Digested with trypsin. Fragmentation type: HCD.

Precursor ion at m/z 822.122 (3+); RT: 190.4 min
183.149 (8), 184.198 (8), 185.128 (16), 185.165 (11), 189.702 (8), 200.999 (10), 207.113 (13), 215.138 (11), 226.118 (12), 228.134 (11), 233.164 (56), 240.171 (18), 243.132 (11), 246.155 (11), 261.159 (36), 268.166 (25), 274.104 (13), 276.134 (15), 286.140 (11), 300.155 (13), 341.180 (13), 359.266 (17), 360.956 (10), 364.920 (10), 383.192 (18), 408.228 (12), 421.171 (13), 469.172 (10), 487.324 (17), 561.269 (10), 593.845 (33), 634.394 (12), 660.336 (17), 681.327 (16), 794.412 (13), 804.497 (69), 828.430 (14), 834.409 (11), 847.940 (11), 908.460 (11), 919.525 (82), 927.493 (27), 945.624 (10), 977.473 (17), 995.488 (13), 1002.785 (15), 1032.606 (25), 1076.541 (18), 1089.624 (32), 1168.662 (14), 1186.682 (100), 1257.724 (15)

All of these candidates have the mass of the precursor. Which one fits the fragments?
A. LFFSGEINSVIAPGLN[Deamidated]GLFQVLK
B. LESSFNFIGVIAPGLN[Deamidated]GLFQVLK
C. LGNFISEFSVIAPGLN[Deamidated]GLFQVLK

Answer: A (LFFSGEINSVIAPGLN[Deamidated]GLFQVLK). b and y ions that find a matching peak: 16 for A, 12 for B and 12 for C.

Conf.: 0.99
Peak labels:
185.128: internal IA
215.138: internal EI-CO
226.118: internal APG
228.134: internal IN
233.164: a2
243.132: internal EI
261.159: b2
268.166: internal PGL
274.104: internal SGE
276.134: internal FQ
286.140: internal GLN[Deamidated]
300.155: internal GEI
359.266: y3
383.192: internal PGLN[Deamidated]
408.228: b3
421.171: internal FSGE
487.324: y4
593.845: y11²⁺
634.394: y5
681.327: b6
794.412: b7
804.497: y7
908.460: b8
919.525: y8
977.473: b9-H2O
995.488: b9
1032.606: y9
1076.541: b10-H2O
1089.624: y10
1186.682: y11
1257.724: y12